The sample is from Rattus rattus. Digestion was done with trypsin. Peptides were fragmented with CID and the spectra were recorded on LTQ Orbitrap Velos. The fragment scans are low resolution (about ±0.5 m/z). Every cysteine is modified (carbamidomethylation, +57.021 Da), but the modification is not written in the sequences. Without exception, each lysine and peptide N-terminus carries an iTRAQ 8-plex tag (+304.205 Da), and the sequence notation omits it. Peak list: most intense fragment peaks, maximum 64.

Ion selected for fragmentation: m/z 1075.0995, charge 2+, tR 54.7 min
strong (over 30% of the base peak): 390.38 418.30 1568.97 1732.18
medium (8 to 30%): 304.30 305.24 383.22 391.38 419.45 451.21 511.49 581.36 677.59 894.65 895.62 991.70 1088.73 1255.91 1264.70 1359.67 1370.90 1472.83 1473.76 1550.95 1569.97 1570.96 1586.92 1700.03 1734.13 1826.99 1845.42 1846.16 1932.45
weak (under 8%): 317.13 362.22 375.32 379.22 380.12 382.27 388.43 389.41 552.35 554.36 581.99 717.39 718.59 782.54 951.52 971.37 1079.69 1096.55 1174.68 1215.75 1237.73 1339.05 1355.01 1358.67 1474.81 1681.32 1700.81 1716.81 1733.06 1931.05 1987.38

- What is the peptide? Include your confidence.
    LYPTDQSTFDLLK [98%]

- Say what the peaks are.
  y1 at 451.21, y3 at 677.59, y8 at 1255.91, y9 at 1370.90, y11 at 1568.97, y12 at 1732.18, b1 at 418.30, b2 at 581.36, b5 at 894.65, b10 at 1472.83, y8-H2O at 1237.73, y11-H2O at 1550.95, a1 at 390.38, b1 M+1 at 419.45, b10 M+1 at 1473.76, y11 M+1 at 1569.97, y12 M+1 at 1733.06